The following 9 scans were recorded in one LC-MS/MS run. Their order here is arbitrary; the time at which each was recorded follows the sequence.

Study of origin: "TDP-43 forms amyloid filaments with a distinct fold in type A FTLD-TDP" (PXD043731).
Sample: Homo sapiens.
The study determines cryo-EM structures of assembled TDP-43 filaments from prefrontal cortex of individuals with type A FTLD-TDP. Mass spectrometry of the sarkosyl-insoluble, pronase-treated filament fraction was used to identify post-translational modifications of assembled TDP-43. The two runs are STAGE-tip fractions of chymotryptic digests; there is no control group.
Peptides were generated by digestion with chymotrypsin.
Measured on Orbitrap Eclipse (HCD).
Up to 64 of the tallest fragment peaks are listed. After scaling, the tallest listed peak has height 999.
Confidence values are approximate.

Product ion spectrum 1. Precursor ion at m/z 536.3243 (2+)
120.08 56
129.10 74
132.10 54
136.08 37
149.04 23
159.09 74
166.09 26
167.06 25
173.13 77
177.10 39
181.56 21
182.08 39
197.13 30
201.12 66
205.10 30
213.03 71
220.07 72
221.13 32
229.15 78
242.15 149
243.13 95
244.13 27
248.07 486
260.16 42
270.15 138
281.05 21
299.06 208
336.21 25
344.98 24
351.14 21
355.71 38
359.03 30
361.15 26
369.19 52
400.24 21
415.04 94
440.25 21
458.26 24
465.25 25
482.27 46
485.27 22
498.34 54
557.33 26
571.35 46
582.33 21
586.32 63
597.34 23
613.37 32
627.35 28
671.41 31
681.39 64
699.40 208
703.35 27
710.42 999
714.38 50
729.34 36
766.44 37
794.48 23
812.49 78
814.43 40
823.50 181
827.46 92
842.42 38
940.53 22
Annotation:
132.10: y1 +L
260.16: y2 +Q
242.15: b3 +AAV
485.27: b5 +KD
586.32: b6 +T
699.40: b7 +I
812.49: b8 +L
243.13: y2-NH3
681.39: b7-H2O
794.48: b8-H2O
671.41: a7
Top hit: AAVKDTILQL
Posterior probability: 98%
RT (min): 76.8

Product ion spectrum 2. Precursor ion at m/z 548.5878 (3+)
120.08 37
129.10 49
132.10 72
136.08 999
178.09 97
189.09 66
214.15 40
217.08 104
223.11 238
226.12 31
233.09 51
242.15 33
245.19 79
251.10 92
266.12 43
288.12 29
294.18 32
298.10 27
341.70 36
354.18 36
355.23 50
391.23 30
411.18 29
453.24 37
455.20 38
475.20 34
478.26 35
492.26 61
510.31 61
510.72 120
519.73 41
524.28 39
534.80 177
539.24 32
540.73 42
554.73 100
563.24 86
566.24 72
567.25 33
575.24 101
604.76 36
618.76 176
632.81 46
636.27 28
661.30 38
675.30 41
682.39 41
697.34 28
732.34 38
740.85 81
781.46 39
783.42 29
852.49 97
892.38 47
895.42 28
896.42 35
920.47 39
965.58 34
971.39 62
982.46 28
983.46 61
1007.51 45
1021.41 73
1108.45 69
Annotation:
132.10: y1 +L
245.19: y2 +I
510.31: y4 +HQ
783.42: y6 +C[+57.0215]I
920.47: y7 +H
1007.51: y8 +S
632.81: y11^2 +ADA
697.34: y12^2 +E
740.85: y13^2 +S
251.10: b2 +YS
355.23: y3-H2O
732.34: y13-NH3^2
233.09: b2-H2O
223.11: a2
189.09: SE-CO internal
214.15: QI-CO internal
217.08: SE internal
242.15: QI internal
266.12: HQ internal
288.12: SEA internal
411.18: HC[+57.0215]I internal
539.24: C[+57.0215]IHQ internal
136.08: Imm-Y
Top hit: YSEADASHC[+57.0215]IHQIL
Posterior probability: 99%
RT (min): 62.7

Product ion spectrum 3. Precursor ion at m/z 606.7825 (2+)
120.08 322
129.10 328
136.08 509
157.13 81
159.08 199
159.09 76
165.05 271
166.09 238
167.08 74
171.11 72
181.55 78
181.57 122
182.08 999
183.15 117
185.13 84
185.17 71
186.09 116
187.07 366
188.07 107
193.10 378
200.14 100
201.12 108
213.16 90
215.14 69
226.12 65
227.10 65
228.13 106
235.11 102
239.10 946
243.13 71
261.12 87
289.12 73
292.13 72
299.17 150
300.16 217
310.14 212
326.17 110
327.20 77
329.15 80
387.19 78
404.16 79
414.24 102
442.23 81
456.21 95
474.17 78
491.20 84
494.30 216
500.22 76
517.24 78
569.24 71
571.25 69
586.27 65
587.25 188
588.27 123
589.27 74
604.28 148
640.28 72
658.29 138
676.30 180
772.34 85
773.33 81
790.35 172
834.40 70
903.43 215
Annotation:
182.08: y1 +Y
239.10: y2 +G
310.14: y3 +A
187.07: b2 +DA
300.16: b3 +L
387.19: b4 +S
676.30: b7 +SMA
790.35: b8 +N
903.43: b9 +I
292.13: y3-H2O
456.21: b5-H2O
587.25: b6-H2O
658.29: b7-H2O
772.34: b8-H2O
159.08: a2
157.13: AL-CO internal
185.13: AL internal
186.09: AN internal
200.14: NI-CO internal
201.12: LS internal
228.13: NI internal
299.17: ANI internal
404.16: SMAN internal
136.08: Imm-Y
Top hit: DALSSMANIAGY
Posterior probability: 99%
RT (min): 94.5

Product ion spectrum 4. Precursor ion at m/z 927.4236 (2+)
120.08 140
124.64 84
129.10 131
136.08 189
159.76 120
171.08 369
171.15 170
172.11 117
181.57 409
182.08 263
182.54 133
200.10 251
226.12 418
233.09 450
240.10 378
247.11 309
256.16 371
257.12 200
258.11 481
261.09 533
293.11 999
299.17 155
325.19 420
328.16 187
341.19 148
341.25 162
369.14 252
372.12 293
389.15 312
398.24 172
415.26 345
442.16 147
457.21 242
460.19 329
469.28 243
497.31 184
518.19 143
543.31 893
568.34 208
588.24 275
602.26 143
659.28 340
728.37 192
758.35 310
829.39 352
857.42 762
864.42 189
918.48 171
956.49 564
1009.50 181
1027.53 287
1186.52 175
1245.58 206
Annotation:
182.08: y1 +Y
442.16: y3 +ME
256.16: b3 +VVG
497.31: b6 +LGA
568.34: b7 +A
728.37: b8 +C[+57.0215]
857.42: b9 +E
956.49: b10 +V
1027.53: b11 +A
293.11: y2-H2O
1009.50: b11-H2O
171.15: a2
200.10: GAA internal
299.17: VAQ internal
328.16: AQQ internal
457.21: AQQE internal
460.19: AC[+57.0215]EV internal
518.19: QEME internal
136.08: Imm-Y
Top hit: VVGLGAAC[+57.0215]EVAQQEMEY
Posterior probability: 99%
RT (min): 90.8

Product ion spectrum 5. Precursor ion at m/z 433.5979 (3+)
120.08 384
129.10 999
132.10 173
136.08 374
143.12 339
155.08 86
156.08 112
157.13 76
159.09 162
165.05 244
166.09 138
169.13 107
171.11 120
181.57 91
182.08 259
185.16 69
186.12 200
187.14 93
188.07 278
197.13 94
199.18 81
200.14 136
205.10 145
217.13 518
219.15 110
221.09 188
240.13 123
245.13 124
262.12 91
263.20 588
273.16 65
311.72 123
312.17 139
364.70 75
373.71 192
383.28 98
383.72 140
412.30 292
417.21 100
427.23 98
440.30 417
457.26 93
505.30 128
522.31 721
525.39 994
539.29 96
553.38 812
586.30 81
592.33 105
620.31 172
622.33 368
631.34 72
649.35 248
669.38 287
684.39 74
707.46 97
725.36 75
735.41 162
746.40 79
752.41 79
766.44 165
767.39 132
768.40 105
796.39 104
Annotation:
132.10: y1 +L
505.30: y5
592.33: y6 +S
649.35: y7 +G
746.40: y8 +P
373.71: y8^2
383.28: b3 +ILR
440.30: b4 +G
553.38: b5 +L
707.46: b7 +PG
631.34: y7-H2O
364.70: y8-H2O^2
199.18: a2
412.30: a4
525.39: a5
Top hit: ILRGLPGSGKSTL
Posterior probability: 99%
RT (min): 46.6

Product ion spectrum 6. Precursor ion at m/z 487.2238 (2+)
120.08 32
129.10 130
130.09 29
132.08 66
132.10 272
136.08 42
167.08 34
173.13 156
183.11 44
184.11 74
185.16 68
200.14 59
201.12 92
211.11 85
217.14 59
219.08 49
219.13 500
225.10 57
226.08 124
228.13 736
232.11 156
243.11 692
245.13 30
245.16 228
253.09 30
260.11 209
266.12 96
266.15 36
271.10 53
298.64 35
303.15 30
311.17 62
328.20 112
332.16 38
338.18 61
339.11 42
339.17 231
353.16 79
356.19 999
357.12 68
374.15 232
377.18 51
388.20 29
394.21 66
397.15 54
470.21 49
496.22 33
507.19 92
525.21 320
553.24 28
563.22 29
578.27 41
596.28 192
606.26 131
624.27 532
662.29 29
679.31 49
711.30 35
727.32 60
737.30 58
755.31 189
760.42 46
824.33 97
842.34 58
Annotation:
132.10: y1 +L
219.13: y2 +S
266.12: b3 +AGH
353.16: b4 +S
525.21: b6 +GD
624.27: b7 +V
755.31: b8 +M
842.34: b9 +S
201.12: y2-H2O
332.16: y3-H2O
507.19: b6-H2O
606.26: b7-H2O
737.30: b8-H2O
824.33: b9-H2O
596.28: a7
727.32: a8
397.15: HSGD internal
Top hit: AGHSGDVMSL
Posterior probability: 99%
RT (min): 42.0

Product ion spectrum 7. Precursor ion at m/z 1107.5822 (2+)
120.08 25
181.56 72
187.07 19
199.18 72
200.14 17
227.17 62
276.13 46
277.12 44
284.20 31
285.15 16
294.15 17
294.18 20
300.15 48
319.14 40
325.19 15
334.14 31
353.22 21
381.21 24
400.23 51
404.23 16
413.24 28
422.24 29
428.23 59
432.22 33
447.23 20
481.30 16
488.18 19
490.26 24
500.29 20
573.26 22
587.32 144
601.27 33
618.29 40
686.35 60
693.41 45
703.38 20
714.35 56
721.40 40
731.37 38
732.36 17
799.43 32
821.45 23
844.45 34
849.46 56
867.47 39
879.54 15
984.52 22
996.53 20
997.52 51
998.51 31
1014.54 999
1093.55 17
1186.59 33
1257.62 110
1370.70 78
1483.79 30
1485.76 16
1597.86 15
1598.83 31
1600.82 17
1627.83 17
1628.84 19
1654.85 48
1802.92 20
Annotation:
294.15: y2 +QF
490.26: y4 +PV
587.32: y5 +P
1014.54: y9
1186.59: y11 +GD
1257.62: y12 +A
1370.70: y13 +I
1483.79: y14 +L
799.43: y15^2 +N
1654.85: y16 +G
227.17: b2 +IL
284.20: b3 +G
413.24: b4 +E
731.37: b7 +FGN
844.45: b8 +L
1627.83: b16
276.13: y2-H2O
277.12: y2-NH3
996.53: y9-H2O
997.52: y9-NH3
714.35: b7-NH3
199.18: a2
703.38: a7
187.07: GE internal
285.15: GNL internal
294.18: PPV internal
300.15: LGE internal
319.14: FGN internal
325.19: PVQ internal
334.14: GEF internal
381.21: SPPV internal
422.24: PPVQ internal
428.23: PRSS internal
432.22: FGNL internal
120.08: Imm-F
1628.84: b16+i
Top hit: ILGEFGNLIAGDPRSSPPVQF
Posterior probability: 99%
RT (min): 103.2

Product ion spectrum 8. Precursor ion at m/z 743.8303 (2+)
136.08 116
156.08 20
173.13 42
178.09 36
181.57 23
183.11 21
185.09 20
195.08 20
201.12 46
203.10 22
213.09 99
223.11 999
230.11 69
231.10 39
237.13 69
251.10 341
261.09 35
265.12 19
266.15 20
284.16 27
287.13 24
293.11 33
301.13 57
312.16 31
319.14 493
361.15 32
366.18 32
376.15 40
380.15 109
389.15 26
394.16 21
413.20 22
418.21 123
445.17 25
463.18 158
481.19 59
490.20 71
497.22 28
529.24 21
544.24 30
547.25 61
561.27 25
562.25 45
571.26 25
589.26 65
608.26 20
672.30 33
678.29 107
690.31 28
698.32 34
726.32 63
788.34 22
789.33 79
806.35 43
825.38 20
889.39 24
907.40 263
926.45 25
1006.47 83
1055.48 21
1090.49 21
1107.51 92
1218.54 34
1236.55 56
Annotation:
319.14: y2 +HY
418.21: y3 +V
547.25: y4 +E
678.29: y5 +M
806.35: y6 +Q
907.40: y7 +T
1006.47: y8 +V
1107.51: y9 +T
1236.55: y10 +E
251.10: b2 +SY
380.15: b3 +E
481.19: b4 +T
301.13: y2-H2O
529.24: y4-H2O
788.34: y6-H2O
789.33: y6-NH3
889.39: y7-H2O
1090.49: y9-NH3
1218.54: y10-H2O
463.18: b4-H2O
562.25: b5-H2O
223.11: a2
173.13: TV-CO internal
183.11: TV-H2O internal
201.12: TV internal
203.10: ET-CO internal
213.09: ET-H2O internal
230.11: TQ internal
231.10: ET internal
237.13: VH internal
261.09: ME internal
265.12: YE-CO internal
293.11: YE internal
361.15: TQM internal
366.18: EVH internal
376.15: YET-H2O internal
389.15: QME internal
394.16: YET internal
490.20: TQME internal
497.22: MEVH internal
136.08: Imm-Y
Top hit: SYETVTQMEVHY
Posterior probability: 99%
RT (min): 62.2

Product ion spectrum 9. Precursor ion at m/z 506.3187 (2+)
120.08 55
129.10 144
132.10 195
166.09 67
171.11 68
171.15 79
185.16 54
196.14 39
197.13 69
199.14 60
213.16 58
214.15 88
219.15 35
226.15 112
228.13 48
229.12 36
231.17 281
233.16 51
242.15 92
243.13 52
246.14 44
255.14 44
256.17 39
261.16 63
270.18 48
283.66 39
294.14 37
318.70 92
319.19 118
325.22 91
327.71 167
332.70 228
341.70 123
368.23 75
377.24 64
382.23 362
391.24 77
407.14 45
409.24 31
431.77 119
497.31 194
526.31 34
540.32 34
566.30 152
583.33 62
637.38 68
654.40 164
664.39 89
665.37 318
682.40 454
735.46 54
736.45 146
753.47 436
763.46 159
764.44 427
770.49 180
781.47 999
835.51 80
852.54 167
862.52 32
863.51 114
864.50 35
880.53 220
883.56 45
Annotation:
132.10: y1 +L
231.17: y2 +V
770.49: y7
883.56: y8 +L
242.15: b2 +QL
526.31: b4 +QR
583.33: b5 +G
682.40: b6 +V
341.70: b6^2
781.47: b7 +V
391.24: b7^2
880.53: b8 +V
213.16: y2-H2O
255.14: b4-NH3^2
566.30: b5-NH3
283.66: b5-NH3^2
664.39: b6-H2O
665.37: b6-NH3
332.70: b6-H2O^2
763.46: b7-H2O
764.44: b7-NH3
382.23: b7-H2O^2
862.52: b8-H2O
863.51: b8-NH3
431.77: b8-H2O^2
214.15: a2
654.40: a6
753.47: a7
852.54: a8
497.31: p-H2O^2
171.15: VV-CO internal
199.14: VV internal
256.17: GVV internal
Top hit: QLQRGVVVL
Posterior probability: 99%
RT (min): 57.7